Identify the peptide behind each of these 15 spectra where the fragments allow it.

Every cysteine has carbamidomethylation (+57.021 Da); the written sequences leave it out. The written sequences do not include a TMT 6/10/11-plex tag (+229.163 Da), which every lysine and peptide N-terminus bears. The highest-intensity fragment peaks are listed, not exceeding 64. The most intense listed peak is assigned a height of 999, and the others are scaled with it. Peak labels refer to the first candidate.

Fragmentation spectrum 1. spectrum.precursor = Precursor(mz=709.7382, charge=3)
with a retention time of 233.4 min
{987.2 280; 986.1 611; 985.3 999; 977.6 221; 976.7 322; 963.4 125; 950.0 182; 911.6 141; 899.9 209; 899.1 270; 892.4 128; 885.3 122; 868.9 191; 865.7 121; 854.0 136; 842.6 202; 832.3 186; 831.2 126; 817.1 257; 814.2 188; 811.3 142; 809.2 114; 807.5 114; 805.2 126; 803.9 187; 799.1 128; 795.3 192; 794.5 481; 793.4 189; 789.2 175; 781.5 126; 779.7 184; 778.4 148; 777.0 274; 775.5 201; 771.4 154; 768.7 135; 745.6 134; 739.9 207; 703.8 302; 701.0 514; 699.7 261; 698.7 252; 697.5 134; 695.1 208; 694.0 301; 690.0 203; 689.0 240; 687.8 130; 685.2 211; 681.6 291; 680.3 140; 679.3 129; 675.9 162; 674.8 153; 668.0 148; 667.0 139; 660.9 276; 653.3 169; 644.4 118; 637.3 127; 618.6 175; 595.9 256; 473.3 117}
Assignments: 618.6 [y8++], 668.0 [y9++], 777.0 [y11++], 842.6 [y12++], 899.1 [y13++], 793.4 [b5+], 892.4 [b6+], 963.4 [b7+], 595.9 [b9++], 703.8 [precursor-H2O+++]
Ranking:
  TLMSMVANLLYEKR: 60%

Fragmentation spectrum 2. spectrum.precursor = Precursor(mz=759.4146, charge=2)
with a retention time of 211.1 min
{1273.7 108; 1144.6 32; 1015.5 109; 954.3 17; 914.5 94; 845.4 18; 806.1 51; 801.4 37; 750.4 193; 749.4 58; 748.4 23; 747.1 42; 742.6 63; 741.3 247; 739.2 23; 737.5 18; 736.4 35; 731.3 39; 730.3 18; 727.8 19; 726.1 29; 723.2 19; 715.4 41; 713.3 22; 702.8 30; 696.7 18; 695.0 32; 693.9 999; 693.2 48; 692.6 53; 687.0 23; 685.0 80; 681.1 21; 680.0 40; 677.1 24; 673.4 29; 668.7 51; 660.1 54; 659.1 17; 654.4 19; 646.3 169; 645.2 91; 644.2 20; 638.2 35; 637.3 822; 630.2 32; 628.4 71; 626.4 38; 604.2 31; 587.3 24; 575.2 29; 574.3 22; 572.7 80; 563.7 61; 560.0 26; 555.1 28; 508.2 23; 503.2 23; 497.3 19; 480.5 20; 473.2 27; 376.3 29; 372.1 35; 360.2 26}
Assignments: 503.2 [y4+], 604.2 [y5+], 673.4 [b4+], 801.4 [b5+], 914.5 [b6+], 1015.5 [b7+], 1144.6 [b8+], 1273.7 [b9+], 645.2 [a4+], 750.4 [precursor-H2O++]
Ranking:
  ISNEQLTEELL: 90%
Calculated monoisotopic mass: 1516.8187 Da; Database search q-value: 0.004

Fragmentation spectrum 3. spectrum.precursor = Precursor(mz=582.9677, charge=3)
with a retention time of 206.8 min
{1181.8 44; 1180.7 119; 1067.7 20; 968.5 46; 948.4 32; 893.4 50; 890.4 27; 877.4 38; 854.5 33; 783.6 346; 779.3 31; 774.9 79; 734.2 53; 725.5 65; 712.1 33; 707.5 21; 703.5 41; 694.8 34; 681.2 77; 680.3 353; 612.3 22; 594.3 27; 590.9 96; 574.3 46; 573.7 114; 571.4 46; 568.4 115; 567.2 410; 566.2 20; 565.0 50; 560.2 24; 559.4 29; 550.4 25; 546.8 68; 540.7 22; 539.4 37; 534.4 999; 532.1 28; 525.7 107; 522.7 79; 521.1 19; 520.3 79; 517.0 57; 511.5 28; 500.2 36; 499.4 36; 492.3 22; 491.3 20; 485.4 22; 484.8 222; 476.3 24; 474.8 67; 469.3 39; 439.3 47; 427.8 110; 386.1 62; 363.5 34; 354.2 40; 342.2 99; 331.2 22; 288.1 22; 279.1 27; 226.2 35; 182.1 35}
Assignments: 182.1 [y1+], 342.2 [y2+], 567.2 [y4+], 680.3 [y5+], 779.3 [y6+], 893.4 [y7+], 331.2 [b1+], 612.3 [b4+], 725.5 [b5+], 854.5 [b6+], 427.8 [b6++], 968.5 [b7+], 484.8 [b7++], 1067.7 [b8+], 534.4 [b8++], 1180.7 [b9+], 590.9 [b9++], 703.5 [b11++], 783.6 [b12++], 594.3 [b4-H2O+], 707.5 [b5-H2O+], 525.7 [b8-H2O++ or b8-NH3++], 568.4 [y4+ isotope], 681.2 [y5+ isotope], 1181.8 [b9+ isotope]
Ranking:
  TPPSLENVLPQCY: 99%
Calculated monoisotopic mass: 1745.8861 Da; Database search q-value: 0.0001

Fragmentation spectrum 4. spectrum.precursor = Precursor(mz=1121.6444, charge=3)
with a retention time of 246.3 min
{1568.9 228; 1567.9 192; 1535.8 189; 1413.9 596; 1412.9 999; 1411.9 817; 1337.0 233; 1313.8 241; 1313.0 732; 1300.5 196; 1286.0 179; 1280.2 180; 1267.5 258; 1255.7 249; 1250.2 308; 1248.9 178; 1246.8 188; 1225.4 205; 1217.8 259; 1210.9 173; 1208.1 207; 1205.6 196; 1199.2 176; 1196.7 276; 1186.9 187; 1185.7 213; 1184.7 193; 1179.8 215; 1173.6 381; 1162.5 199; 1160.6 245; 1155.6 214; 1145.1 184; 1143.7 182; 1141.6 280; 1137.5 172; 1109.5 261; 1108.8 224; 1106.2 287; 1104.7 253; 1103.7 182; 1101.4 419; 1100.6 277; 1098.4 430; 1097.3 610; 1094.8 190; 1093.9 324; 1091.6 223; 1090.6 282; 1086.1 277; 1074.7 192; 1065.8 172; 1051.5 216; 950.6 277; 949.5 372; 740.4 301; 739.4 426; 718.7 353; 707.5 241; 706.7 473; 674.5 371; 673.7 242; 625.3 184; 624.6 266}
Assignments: 739.4 [y7+], 1411.9 [y11+], 706.7 [y11++], 1567.9 [y13+], 1208.1 [y21++], 1286.0 [y23++], 949.5 [b7+], 1535.8 [b13+], 1313.0 [b21++], 1162.5 [b9-NH3+], 950.6 [b7+ isotope], 1568.9 [y13+ isotope]
Ranking:
  YASLEGVTQ(+0.98)SVAVFLGVPFAKPPLGSLR: 30%

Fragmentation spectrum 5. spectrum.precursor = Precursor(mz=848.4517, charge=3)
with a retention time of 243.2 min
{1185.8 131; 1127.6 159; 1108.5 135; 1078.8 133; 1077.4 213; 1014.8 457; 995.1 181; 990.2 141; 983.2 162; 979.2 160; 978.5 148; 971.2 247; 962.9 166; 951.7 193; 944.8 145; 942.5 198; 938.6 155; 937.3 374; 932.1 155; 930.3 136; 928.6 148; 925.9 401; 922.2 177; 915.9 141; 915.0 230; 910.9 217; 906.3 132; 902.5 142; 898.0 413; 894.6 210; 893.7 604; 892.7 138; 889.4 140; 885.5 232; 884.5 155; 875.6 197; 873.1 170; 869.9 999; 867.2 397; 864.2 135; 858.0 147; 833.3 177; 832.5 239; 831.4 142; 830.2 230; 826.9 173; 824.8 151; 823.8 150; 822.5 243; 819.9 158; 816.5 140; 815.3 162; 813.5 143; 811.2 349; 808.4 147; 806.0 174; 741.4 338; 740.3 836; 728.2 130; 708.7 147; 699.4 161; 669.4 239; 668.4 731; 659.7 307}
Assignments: 740.3 [y6+], 811.2 [y7+], 938.6 [y17++], 668.4 [b4+], 822.5 [b6+], 659.7 [b10++], 867.2 [b14++], 902.5 [b15++], 669.4 [b4+ isotope], 741.4 [y6+ isotope]
Ranking:
  ILLVPGNSFFVDNSAPSSFFR: 70%

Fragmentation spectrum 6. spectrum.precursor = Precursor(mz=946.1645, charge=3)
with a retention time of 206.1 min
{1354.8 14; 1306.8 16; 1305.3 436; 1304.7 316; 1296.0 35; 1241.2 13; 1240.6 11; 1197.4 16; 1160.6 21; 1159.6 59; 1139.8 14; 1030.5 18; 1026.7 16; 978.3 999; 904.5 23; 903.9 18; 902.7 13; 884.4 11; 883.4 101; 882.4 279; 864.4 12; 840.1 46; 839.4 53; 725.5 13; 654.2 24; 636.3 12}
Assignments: 882.4 [y8+], 839.4 [y13++], 1159.6 [b9+], 978.3 [b14++], 1304.7 [b20++], 1296.0 [b20-H2O++], 883.4 [y8+ isotope], 1160.6 [b9+ isotope]
Ranking:
  GLTDEDGLEPIIDKPPEDSQPL: 90%
Calculated monoisotopic mass: 2835.4795 Da; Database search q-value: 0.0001

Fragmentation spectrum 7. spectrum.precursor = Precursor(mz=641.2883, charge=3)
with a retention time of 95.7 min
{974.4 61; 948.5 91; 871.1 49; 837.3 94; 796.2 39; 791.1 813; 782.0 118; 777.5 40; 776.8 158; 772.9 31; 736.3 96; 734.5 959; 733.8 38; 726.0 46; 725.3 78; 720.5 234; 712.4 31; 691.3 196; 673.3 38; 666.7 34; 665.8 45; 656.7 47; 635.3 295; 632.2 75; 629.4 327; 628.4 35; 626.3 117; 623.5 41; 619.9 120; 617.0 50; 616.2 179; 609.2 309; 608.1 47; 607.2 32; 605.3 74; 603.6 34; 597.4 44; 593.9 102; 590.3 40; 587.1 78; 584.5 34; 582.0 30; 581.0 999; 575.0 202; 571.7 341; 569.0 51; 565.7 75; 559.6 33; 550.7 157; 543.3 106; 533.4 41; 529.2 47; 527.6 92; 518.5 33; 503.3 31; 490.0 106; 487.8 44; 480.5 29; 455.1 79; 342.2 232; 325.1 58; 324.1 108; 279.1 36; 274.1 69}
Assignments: 342.2 [y2+], 455.1 [y3+], 736.3 [y6+], 837.3 [y7+], 974.4 [y8+], 487.8 [y8++], 616.2 [y10++], 503.3 [b2+], 590.3 [b3+], 691.3 [b4+], 948.5 [b6+], 543.3 [b7++], 593.9 [b8++], 665.8 [b10++], 734.5 [b11++], 490.0 [b11+++], 791.1 [b12++], 527.6 [b12+++], 871.1 [b13++], 581.0 [b13+++], 324.1 [y2-H2O+], 673.3 [b4-H2O+], 782.0 [b12-H2O++], 635.3 [precursor-H2O+++]
Ranking:
  CLSTPCHTSGHICY: 99%
Calculated monoisotopic mass: 1920.8484 Da; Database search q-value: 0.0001

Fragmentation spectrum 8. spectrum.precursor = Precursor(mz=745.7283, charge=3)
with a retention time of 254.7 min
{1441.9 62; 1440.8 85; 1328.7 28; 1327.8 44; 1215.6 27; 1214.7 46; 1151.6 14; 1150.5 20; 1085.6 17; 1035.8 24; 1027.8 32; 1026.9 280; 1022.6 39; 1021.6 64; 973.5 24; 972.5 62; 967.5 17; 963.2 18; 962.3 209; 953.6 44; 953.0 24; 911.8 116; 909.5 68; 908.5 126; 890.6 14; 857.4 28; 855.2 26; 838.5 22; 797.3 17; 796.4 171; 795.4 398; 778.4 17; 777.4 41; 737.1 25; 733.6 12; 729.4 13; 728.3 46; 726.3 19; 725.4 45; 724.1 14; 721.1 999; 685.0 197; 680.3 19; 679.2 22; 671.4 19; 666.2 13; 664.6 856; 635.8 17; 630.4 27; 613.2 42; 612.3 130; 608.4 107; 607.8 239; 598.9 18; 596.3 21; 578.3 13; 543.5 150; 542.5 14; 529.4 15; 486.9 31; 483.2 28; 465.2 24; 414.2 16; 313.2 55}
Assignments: 313.2 [y2+], 414.2 [y3+], 795.4 [y7+], 908.5 [y8+], 1021.6 [y9+], 1150.5 [y10+], 857.4 [b7+], 972.5 [b8+], 1085.6 [b9+], 543.5 [b9++], 1214.7 [b10+], 607.8 [b10++], 1327.8 [b11+], 664.6 [b11++], 1440.8 [b12+], 721.1 [b12++], 911.8 [b16++], 962.3 [b17++], 1035.8 [b18++], 777.4 [y7-H2O+], 1026.9 [b18-H2O++], 778.4 [y7-H2O+ isotope], 796.4 [y7+ isotope], 909.5 [y8+ isotope], 973.5 [b8+ isotope], 1022.6 [y9+ isotope], 1151.6 [y10+ isotope], 1215.6 [b10+ isotope], 1328.7 [b11+ isotope], 1441.9 [b12+ isotope]
Ranking:
  GIEAGAEDLEILPNGLTFF: 99%
Calculated monoisotopic mass: 2234.1674 Da; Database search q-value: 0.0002

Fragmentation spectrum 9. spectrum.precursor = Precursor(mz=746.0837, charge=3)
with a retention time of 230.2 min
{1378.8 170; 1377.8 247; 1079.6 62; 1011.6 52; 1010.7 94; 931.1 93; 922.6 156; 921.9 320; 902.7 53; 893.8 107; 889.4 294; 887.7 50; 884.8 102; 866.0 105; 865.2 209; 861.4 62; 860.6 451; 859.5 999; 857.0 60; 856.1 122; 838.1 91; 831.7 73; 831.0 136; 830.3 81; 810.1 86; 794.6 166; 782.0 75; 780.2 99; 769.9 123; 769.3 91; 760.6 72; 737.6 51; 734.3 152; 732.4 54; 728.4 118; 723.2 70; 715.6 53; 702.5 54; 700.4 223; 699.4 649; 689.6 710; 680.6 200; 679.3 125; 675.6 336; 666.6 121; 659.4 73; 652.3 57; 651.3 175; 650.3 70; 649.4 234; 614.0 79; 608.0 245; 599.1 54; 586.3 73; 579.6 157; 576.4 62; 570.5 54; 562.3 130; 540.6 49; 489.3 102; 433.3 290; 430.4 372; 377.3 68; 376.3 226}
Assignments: 376.3 [y1+], 433.3 [y2+], 562.3 [y3+], 649.4 [y4+], 859.5 [y6+], 430.4 [y6++], 1079.6 [y8+], 540.6 [y8++], 614.0 [y9++], 769.3 [y12++], 586.3 [b3+], 699.4 [b4+], 1010.7 [b7+], 579.6 [b8++], 608.0 [b9++], 1377.8 [b10+], 689.6 [b10++], 794.6 [b12++], 838.1 [b13++], 902.7 [b14++], 931.1 [b15++], 570.5 [b8-H2O++], 680.6 [b10-H2O++], 921.9 [b15-H2O++], 377.3 [y1+ isotope], 650.3 [y4+ isotope], 700.4 [b4+ isotope], 860.6 [y6+ isotope], 1011.6 [b7+ isotope], 1378.8 [b10+ isotope]
Ranking:
  GWIIPTLM(+15.99)GYPLSEGK: 99%
Calculated monoisotopic mass: 2235.2379 Da; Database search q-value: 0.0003

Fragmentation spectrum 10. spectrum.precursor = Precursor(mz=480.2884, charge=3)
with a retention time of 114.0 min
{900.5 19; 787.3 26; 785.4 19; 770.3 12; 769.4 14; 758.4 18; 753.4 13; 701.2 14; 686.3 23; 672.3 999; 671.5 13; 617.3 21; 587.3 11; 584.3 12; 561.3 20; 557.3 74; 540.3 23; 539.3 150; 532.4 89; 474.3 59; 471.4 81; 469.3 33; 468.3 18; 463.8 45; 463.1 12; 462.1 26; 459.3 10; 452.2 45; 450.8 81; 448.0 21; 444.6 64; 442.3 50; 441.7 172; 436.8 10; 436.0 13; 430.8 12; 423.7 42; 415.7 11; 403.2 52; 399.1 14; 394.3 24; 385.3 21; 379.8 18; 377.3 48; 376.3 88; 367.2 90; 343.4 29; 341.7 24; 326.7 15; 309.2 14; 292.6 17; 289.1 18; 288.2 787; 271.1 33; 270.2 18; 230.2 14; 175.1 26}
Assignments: 376.3 [y1+], 539.3 [y2+], 686.3 [b4+], 787.3 [b5+], 394.3 [b5++], 450.8 [b6++], 532.4 [b7++], 385.3 [b5-H2O++], 441.7 [b6-H2O++], 540.3 [y2+ isotope]
Ranking:
  DVEITLYK: 75%

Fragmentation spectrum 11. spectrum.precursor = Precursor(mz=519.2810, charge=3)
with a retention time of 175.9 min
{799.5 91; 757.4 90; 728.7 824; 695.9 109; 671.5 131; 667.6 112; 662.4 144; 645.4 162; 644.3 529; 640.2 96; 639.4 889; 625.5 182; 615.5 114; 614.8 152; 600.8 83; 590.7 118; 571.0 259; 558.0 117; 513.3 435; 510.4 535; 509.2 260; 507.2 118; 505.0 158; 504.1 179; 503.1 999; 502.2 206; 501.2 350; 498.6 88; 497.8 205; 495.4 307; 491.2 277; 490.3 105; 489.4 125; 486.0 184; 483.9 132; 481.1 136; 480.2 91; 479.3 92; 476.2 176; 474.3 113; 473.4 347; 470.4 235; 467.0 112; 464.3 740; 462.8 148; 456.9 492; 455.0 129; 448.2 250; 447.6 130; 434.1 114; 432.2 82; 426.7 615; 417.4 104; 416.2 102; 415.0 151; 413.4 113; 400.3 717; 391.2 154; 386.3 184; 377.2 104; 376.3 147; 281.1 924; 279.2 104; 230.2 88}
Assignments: 279.2 [y2+], 644.3 [y5+], 757.4 [y6+], 491.2 [y8++], 662.4 [b4+], 799.5 [b5+], 400.3 [b5++], 456.9 [b6++], 571.0 [b8++], 639.4 [b9++], 426.7 [b9+++], 695.9 [b10++], 464.3 [b10+++], 513.3 [precursor-H2O+++], 645.4 [y5+ isotope]
Ranking:
  LMTSHLPMHLF: 99%
Calculated monoisotopic mass: 1554.8254 Da; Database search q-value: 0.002

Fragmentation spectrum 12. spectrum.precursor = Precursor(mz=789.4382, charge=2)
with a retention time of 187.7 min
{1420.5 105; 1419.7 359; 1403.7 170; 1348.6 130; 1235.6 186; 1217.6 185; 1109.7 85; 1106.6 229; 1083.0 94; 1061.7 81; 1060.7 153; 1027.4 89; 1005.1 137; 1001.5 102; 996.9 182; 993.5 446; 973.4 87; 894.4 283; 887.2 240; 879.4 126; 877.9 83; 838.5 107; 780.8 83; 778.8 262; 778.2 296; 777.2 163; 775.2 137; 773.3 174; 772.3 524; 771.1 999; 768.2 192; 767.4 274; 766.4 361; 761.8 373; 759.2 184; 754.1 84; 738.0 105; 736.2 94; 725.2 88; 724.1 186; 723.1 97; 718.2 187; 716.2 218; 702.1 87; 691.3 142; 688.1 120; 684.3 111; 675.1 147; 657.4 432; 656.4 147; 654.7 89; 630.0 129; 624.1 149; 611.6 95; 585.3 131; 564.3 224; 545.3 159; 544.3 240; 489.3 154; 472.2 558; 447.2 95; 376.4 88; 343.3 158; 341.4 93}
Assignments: 564.3 [y4+], 894.4 [y8+], 993.5 [y9+], 1106.6 [y10+], 1235.6 [y11+], 343.3 [b1+], 472.2 [b2+], 585.3 [b3+], 684.3 [b4+], 1403.7 [b11+], 1217.6 [y11-H2O+], 1109.7 [b9-H2O+], 656.4 [a4+]
Ranking:
  LEIVSGGELFER: 99%
Calculated monoisotopic mass: 1576.8664 Da; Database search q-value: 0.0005

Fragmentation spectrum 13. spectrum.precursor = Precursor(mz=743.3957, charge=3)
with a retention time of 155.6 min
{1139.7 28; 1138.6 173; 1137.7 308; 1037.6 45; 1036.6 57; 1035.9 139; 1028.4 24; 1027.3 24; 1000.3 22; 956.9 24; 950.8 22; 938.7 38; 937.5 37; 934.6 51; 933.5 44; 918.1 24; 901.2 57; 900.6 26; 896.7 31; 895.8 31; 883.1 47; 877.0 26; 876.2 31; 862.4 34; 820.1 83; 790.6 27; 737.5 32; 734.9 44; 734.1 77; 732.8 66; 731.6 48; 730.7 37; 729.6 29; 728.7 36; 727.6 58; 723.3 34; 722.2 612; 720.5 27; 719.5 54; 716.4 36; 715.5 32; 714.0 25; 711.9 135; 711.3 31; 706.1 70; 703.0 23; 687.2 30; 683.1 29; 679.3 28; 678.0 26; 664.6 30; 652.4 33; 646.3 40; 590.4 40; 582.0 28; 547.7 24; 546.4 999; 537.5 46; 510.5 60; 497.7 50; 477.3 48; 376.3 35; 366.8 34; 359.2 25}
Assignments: 376.3 [y1+], 477.3 [y2+], 590.4 [y3+], 719.5 [y4+], 790.6 [y5+], 937.5 [y6+], 1137.7 [y8+], 546.4 [b7++], 820.1 [b12++], 720.5 [y4+ isotope], 1138.6 [y8+ isotope]
Ranking:
  MSQRFPN(+0.98)AEFAEITK: 95%
Calculated monoisotopic mass: 2227.1713 Da; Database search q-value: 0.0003

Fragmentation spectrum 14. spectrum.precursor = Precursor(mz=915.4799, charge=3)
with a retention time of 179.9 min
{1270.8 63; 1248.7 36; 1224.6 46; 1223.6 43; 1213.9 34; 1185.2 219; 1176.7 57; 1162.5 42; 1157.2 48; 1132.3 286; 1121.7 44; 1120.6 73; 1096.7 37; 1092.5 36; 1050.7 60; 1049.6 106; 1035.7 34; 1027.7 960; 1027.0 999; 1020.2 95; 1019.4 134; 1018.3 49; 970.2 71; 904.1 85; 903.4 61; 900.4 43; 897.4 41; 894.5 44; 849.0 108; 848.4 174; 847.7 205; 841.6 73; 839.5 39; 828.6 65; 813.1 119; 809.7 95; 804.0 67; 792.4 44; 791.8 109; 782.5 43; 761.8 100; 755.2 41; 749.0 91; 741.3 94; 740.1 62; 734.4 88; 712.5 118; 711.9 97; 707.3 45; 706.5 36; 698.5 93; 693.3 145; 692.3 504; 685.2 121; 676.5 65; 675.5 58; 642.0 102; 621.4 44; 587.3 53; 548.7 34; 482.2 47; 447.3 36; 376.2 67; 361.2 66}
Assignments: 482.2 [y4+], 692.3 [y6+], 1049.6 [y7+], 1120.6 [y8+], 1248.7 [y9+], 675.5 [y10++], 642.0 [b9++], 698.5 [b10++], 749.0 [b11++], 813.1 [b12++], 1027.0 [b14++], 685.2 [b14+++], 1132.3 [b16++], 1213.9 [b17++], 1270.8 [b19++], 847.7 [b19+++], 809.7 [b5+ or b17+++], 693.3 [y6+ isotope], 1050.7 [y7+ isotope], 1121.7 [y8+ isotope]
Ranking:
  ESHLLNDEDLTQAKPIYGGW: 99%
Calculated monoisotopic mass: 2743.4223 Da; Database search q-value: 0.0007

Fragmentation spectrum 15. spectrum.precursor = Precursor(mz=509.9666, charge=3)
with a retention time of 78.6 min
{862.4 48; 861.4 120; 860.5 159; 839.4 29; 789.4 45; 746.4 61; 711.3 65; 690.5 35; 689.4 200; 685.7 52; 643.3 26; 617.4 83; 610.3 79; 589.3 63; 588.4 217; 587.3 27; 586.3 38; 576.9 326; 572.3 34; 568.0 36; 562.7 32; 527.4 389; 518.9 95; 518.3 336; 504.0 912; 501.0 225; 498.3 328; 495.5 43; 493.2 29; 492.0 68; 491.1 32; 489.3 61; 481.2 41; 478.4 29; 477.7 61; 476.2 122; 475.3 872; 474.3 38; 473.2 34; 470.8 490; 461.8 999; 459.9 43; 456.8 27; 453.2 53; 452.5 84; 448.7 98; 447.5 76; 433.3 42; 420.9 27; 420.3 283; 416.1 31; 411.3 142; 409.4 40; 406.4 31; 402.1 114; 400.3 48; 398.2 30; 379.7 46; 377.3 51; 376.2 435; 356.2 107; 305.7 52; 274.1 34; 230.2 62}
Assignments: 376.2 [y1+], 475.3 [y2+], 588.4 [y3+], 689.4 [y4+], 409.4 [y5++], 459.9 [y6++], 481.2 [b2+], 610.3 [b3+], 711.3 [b4+], 356.2 [b4++], 839.4 [b5+], 420.3 [b5++], 470.8 [b6++], 527.4 [b7++], 576.9 [b8++], 411.3 [b5-H2O++], 461.8 [b6-H2O++], 518.3 [b7-H2O++], 453.2 [a2+], 504.0 [precursor-H2O+++], 377.3 [y1+ isotope], 476.2 [y2+ isotope], 589.3 [y3+ isotope], 690.5 [y4+ isotope]
Ranking:
  NHETQTLVK: 99%
Calculated monoisotopic mass: 1526.8822 Da; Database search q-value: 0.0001

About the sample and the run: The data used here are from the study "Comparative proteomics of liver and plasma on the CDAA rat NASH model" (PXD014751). The biological material was derived from Rattus norvegicus. The sample: strain: Han Wistar (RjHan:WI); time: 12 weeks on diet; diet: CDAA and CSAA animals mixed in one TMT plex. Proteins were subjected to digestion with trypsin. Setup: Orbitrap Fusion Lumos, CID. MS2 resolution: low (0.5 m/z tolerance).